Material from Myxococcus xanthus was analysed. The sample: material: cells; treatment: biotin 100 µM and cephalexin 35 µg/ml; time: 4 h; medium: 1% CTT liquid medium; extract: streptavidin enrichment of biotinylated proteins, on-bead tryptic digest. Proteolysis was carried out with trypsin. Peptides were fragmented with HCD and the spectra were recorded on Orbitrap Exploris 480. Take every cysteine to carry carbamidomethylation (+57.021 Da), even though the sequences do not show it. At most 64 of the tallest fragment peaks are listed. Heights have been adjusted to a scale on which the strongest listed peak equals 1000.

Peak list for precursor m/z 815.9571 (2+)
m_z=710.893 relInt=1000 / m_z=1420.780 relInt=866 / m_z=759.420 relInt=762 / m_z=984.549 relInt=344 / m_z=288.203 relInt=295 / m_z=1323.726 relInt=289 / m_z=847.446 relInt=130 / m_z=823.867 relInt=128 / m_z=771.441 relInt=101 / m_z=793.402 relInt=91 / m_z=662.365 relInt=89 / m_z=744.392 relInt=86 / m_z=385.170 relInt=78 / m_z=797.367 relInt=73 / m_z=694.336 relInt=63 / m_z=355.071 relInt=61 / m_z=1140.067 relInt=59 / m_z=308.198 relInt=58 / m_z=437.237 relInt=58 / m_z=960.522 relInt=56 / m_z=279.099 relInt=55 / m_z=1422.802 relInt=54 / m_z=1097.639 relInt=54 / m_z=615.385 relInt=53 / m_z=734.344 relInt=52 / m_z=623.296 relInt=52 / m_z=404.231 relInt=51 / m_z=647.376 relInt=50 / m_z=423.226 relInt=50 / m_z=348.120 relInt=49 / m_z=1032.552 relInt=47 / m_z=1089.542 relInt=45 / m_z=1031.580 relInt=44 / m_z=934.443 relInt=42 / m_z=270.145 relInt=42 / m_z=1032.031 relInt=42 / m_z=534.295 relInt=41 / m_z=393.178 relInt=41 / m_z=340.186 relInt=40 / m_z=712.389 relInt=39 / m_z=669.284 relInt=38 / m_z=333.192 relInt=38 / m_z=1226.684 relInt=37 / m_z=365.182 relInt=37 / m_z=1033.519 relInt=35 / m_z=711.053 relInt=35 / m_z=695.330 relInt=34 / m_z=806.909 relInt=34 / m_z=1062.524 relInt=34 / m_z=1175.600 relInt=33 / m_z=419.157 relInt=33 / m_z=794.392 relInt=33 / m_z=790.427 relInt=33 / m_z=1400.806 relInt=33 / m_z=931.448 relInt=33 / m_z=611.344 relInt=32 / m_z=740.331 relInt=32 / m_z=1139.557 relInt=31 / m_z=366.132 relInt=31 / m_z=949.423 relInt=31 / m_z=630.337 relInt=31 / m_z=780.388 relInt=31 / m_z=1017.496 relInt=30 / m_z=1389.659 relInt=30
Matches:
- LPPPELPAELNATLR, probability 90%
Calculated mass: 1629.9090 Da
Mass error: -5.7 ppm
Intensity explained: 62%
Cleavages seen: 7 of 14
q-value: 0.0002
Observed mass: 1629.900 Da
Peaks accounted for: 288.20 y2+ | 984.55 y9+ | 1097.64 y10+ | 1226.68 y11+ | 1323.73 y12+ | 662.37 y12++ | 1420.78 y13+ | 710.89 y13++ | 759.42 y14++ | 308.20 b3+ | 534.30 b5+ | 647.38 b6+ | 340.19 internal PEL | 437.24 internal PPEL